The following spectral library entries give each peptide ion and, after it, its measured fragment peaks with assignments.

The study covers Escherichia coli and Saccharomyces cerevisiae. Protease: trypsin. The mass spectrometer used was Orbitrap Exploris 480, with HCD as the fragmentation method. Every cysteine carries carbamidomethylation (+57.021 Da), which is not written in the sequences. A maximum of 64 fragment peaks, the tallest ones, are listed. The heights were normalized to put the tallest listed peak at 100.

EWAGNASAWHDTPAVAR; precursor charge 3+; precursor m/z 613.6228
130.07:40;132.08:14;157.06:32;159.09:21 imm(W);173.09:13;
175.12:44 y1;187.09:15;187.14:10;199.18:10;210.03:54;
212.04:9;215.14:11;242.11:10;243.11:16 AGN internal;244.16:17;
253.09:10;270.12:39;280.11:14;285.04:28;288.13:24 a2;
298.12:39 b2-H2O;316.13:12 b2;331.22:19;369.16:12 b3-H2O;383.17:8;
433.73:32 y8++;442.08:16;444.22:35;464.73:26;478.73:54;
485.12:38;511.77:8;513.31:22 y5;515.25:9;520.25:10;
521.26:8;526.77:11 y9++;562.28:11 y10++;563.79:27;570.33:22;
571.32:10;602.29:24;605.80:24 y11++;633.34:10;641.32:15 y12++;
698.33:9 y13++;715.38:14;718.34:11 y14-NH3++;726.85:37 y14++;729.39:42 y7;
730.40:10;753.86:8 y15-NH3++;754.37:10;762.37:32 y15++;772.39:98;
819.40:100;866.44:44 y8;885.47:27;953.48:8;956.46:14;
1040.52:8;1052.53:20 y9;1123.57:10 y10;1211.60:8
Match confidence: 0.99

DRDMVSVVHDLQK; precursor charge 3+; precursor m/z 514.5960
120.08:100;123.12:69;129.10:36 y1-H2O;130.09:15 y1-NH3;136.08:40;
147.11:24 y1;157.13:19;162.08:8;173.13:10;175.12:18;
181.10:18;187.14:8;201.12:21;202.11:65;216.12:16;
229.12:10;245.15:12;253.09:12;260.11:26;262.13:19;
284.19:22;284.68:91;288.20:11;297.69:9;314.20:11;
320.67:28 y5++;352.16:8;384.74:97;387.16:8 b3;388.25:15 y3;
392.25:21;406.76:12;413.74:19;414.75:57;485.29:22;
503.28:17 y4;505.80:17;518.21:16 b4;520.76:9;528.33:13;
577.76:32 b10++;580.31:14;586.25:12;616.37:12;617.27:8 b5;
640.34:19 y5;644.34:12;685.39:25;686.30:18 b6-H2O;704.30:26 b6;
727.40:8;728.43:11;729.44:11;739.41:9 y6;743.41:11;
757.43:12;765.38:14;775.38:9 a7;803.37:27 b7;846.53:11;
874.45:8;880.41:44;902.44:22 b8;928.40:13
Match confidence: 0.99

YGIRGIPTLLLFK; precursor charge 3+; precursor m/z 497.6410
120.08:31 imm(F);129.10:27 y1-H2O;130.09:17 y1-NH3;136.08:79 imm(Y);147.11:34 y1;
171.11:7;183.15:23;199.11:9;199.18:13;201.12:100;
204.14:8 y3++;209.97:6;211.15:8;227.17:18;227.39:10;
229.12:18;235.17:12;276.17:6 y2-H2O;294.18:45 y2;312.19:12 IPT internal;
316.70:95;324.23:7;353.17:7;354.69:6;365.23:10;
397.28:10;407.26:22 y3;409.23:9;416.27:19 y7++;425.28:9 IPTL internal;
433.01:8;469.32:13;477.29:7;490.27:8 b4;493.77:8;
520.35:23 y4;538.36:7 PTLLL internal;544.39:11;547.30:17 b5;632.39:47 a6;
633.42:23;634.45:12;655.42:12 y12-H2O++;660.39:42 b6;664.43:8 y12++;
664.94:9;734.48:18 y6;763.47:15;764.47:51;831.53:15 y7;
836.87:7;840.47:9 b8-H2O;858.49:9 b8;1007.23:6;1124.38:7
Match confidence: 0.99

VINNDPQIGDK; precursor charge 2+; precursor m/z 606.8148
120.08:13;129.10:25 y1-H2O;135.08:9;136.08:11;146.19:10;
147.11:20 y1;156.08:9;170.01:15;185.16:100 a2;213.16:20 b2;
223.15:14;226.12:13 PQ internal;233.16:17;235.12:17;244.17:11;
251.15:14;319.16:12 y3;354.17:34;432.24:21 y4;570.32:14;
657.35:73 y6;682.32:12;886.42:15 y8;951.38:16;1000.48:45 y9;
1002.46:11
Match confidence: 0.99